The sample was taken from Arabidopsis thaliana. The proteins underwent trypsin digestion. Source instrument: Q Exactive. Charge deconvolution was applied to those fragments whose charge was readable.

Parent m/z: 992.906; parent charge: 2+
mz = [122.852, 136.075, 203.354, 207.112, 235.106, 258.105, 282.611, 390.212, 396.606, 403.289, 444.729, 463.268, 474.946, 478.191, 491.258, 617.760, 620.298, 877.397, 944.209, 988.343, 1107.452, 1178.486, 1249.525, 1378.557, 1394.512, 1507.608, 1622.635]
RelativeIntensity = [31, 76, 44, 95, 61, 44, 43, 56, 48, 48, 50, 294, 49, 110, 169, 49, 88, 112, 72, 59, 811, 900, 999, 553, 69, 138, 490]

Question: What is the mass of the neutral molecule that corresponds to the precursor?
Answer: In daltons, 1983.797, from (m/z − 1.00728) × 2.

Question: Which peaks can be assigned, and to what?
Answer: y3 at 390.212, y4 at 491.258, y5 at 620.298, y7 at 877.397, y9 at 1107.452, y10 at 1178.486, y11 at 1249.525, y12 at 1378.557, y13 at 1507.608, y14 at 1622.635, b2 at 235.106, b4 at 478.191, a2 at 207.112, internal QE at 258.105, Imm-Y at 136.075

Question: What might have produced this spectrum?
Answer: YAQDEEAADDQEETGWK - firm, 99%

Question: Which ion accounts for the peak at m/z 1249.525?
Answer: Peak at m/z 1249.525, assigned y11: the last 11 residues (AADDQEETGWK), charge 1+.